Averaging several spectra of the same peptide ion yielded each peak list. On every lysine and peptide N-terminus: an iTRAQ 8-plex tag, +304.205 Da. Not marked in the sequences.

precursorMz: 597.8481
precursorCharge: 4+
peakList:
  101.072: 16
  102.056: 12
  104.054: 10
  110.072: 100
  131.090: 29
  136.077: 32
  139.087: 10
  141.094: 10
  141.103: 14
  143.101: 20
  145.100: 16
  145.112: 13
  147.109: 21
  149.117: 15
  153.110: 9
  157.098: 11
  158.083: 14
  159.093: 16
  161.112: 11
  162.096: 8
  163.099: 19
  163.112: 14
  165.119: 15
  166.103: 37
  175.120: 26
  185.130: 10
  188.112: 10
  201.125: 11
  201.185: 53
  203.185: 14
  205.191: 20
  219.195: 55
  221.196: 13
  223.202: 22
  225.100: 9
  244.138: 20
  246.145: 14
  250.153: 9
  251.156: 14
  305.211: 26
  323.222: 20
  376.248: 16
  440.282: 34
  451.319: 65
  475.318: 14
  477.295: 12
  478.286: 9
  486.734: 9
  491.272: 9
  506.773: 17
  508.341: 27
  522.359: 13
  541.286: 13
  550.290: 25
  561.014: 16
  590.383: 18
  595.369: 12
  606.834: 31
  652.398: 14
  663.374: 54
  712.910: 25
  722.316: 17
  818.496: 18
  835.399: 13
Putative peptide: AVVN[Deamidated]GEHSLLVLAGAGSGK
Estimated probability: 99%
PTMs: deamidation on N4; Elemental formula: C91[13C]14H178N28[15N]2O32; Explained intensity: 35%; Bond coverage: 11 of 18; Species: Escherichia coli; Order not shown by the fragments: V3-H7, L12-A15
Fragment ions:
110.072,immonium H
451.319,y1
663.374,b10^2
606.834,b9^2
508.341,y2
305.211,intact tag
550.290,b8^2
712.910,b11^2
506.773,b7^2
376.248,b1
475.318,b2
652.398,y4
541.286,b8-18^2
595.369,y3
102.056,immonium E

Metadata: Organism: Escherichia coli. MS/MS fragmentation: HCD.